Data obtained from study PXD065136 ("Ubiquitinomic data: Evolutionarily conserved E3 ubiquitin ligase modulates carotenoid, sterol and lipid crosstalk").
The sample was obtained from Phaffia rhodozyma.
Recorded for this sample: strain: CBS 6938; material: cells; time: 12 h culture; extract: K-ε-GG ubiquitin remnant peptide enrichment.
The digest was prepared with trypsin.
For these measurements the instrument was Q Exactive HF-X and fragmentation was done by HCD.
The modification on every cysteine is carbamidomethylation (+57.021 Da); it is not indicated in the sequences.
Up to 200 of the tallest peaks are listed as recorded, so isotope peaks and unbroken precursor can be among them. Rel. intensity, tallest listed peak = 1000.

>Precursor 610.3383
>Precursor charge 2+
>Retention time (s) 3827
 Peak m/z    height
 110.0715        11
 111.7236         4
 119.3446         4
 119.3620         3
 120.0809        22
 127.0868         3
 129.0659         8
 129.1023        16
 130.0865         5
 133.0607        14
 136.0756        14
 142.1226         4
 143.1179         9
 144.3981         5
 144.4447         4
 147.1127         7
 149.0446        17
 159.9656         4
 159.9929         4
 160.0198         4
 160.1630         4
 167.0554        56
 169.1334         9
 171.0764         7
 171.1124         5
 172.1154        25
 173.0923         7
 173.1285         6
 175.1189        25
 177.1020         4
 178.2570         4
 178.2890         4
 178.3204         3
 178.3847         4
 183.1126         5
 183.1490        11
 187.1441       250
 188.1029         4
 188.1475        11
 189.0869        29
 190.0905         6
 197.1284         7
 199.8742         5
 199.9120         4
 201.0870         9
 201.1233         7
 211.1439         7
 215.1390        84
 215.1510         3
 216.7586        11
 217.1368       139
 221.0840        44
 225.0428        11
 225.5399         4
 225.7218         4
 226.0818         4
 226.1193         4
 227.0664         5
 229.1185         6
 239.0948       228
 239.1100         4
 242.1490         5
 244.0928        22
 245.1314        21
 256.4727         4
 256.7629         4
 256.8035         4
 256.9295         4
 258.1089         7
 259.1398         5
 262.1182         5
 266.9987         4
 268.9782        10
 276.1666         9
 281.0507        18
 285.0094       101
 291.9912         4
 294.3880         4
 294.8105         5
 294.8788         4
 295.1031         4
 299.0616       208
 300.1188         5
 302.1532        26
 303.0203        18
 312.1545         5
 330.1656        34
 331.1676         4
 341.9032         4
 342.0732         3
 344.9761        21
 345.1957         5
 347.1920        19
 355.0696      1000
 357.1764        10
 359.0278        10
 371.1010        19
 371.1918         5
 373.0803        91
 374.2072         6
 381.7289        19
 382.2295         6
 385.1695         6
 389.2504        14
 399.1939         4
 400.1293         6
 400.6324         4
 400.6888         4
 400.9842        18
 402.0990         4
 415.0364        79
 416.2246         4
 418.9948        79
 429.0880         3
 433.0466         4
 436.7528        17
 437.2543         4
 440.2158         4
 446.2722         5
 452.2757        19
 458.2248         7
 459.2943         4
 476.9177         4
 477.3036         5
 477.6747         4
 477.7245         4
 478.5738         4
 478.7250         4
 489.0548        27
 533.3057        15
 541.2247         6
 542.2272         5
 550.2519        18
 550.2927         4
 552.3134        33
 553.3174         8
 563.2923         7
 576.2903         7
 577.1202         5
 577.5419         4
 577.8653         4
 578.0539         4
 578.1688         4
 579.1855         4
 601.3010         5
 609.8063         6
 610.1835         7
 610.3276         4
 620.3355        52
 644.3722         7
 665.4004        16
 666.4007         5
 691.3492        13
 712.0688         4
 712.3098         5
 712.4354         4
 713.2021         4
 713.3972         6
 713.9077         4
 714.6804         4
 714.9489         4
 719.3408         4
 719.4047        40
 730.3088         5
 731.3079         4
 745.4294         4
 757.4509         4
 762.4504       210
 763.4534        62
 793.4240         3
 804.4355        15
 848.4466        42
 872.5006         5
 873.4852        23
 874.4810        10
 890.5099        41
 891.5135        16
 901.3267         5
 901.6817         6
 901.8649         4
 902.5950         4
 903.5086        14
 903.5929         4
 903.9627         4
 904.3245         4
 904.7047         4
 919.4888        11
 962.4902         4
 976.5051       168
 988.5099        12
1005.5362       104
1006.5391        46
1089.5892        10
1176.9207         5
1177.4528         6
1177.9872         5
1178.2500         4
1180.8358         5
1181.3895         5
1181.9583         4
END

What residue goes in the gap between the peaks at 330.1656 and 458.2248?
The residue matching the gap of 128.0592 is glutamine (Q), residue mass 128.0586.

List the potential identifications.
* TLDQPIYLTR (0.99)

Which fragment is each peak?
136.0756 imm(Y), 175.1189 y1, 187.1441 a2, 188.1475 a2 isotope, 197.1284 b2-H2O, 215.1390 b2, 259.1398 y2-NH3, 276.1666 y2, 312.1545 b3-H2O, 330.1656 b3, 331.1676 b3 isotope, 357.1764 int LDQ, 374.2072 int PIY, 381.7289 y6^2, 382.2295 y6^2 isotope, 389.2504 y3, 436.7528 y7-H2O^2, 437.2543 y7-H2O^2 isotope, 440.2158 b4-H2O, 458.2248 b4, 552.3134 y4, 553.3174 y4 isotope, 665.4004 y5, 666.4007 y5 isotope, 745.4294 y6-NH3, 762.4504 y6, 763.4534 y6 isotope, 872.5006 y7-H2O, 873.4852 y7-NH3, 874.4810 y7-NH3 isotope, 890.5099 y7, 891.5135 y7 isotope, 988.5099 y8-NH3, 1005.5362 y8, 1006.5391 y8 isotope
Further peaks fit a co-eluting peptide: MIGAEVSSALSR, 2+, precursor 610.82. Ions: 245.1314 b2, 302.1532 b3, 446.2722 y4, 533.3057 y5, 601.3010 b6, 620.3355 y6, 719.4047 y7, 848.4466 y8, 919.4888 y9, 976.5051 y10, 1089.5892 y11